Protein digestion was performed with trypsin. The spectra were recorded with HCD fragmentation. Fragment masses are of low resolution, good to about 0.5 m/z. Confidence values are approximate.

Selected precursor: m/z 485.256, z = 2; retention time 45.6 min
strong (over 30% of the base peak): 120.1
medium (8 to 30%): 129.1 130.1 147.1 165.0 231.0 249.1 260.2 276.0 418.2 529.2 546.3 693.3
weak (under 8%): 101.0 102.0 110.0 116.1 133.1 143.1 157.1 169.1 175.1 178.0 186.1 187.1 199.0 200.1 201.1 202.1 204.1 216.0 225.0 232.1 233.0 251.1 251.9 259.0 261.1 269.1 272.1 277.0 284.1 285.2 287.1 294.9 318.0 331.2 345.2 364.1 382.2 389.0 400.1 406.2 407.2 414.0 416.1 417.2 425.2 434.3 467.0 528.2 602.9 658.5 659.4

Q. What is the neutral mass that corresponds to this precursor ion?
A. A neutral mass of 968.497 Da follows from (m/z − 1.00728) × 2.

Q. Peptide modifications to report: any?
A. No, none.

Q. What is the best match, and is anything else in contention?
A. EFFQSAIK - 0.99

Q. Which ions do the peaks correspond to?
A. 120.1 (immonium F) | 147.1 (y1) | 249.1 (a2) | 418.2 (y4) | 529.2 (y5-NH3) | 130.1 (y1-NH3) | 129.1 (y1-H2O) | 693.3 (y6 or b6-NH3) | 546.3 (y5) | 260.2 (y2) | 331.2 (y3) | 259.0 (b2-H2O) | 406.2 (b3-H2O)

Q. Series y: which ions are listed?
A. y1, y2, y3, y4 and y5.

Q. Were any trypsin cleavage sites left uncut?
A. No.

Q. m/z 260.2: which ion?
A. m/z 260.2 is y2: the last 2 residues (IK), charge 1+.